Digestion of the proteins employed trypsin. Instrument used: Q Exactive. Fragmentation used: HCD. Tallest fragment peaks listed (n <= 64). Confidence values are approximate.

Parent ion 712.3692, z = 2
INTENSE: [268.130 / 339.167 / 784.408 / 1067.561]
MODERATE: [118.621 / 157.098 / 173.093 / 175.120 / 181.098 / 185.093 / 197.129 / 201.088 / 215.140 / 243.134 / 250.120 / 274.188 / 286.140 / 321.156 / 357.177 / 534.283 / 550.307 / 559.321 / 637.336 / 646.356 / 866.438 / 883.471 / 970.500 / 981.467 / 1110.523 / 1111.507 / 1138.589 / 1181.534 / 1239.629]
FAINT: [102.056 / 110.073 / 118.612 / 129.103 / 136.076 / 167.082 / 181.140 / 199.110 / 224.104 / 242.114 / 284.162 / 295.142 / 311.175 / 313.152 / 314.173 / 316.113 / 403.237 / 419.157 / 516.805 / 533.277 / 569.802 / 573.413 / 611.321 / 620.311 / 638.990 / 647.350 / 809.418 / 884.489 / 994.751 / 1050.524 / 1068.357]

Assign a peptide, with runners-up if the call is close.
SPTAPSVFSPTGNR[+6.0201]
Chance of being right: 99%

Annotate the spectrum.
{"1067.561": "y10", "268.130": "b3-H2O", "784.408": "y7", "339.167": "b4-H2O", "866.438": "y8-NH3", "185.093": "b2", "157.098": "a2", "550.307": "y5", "286.140": "b3", "357.177": "b4", "970.500": "y9", "1138.589": "y11", "534.283": "y10^2", "637.336": "y6", "1239.629": "y12", "883.471": "y8", "173.093": "int TA", "181.098": "int PT-H2O", "284.162": "int PSV", "1050.524": "y10-NH3", "620.311": "y6-NH3", "611.321": "y12-H2O^2", "533.277": "y5-NH3", "199.110": "int PT", "167.082": "b2-H2O", "181.140": "y1", "569.802": "y11^2"}

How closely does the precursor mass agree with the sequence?
The theoretical value, m/z 712.3672, yields a relative error of +2.8 ppm.

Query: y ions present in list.
y1, y5, y6, y7, y8, y9, y10, y11 and y12.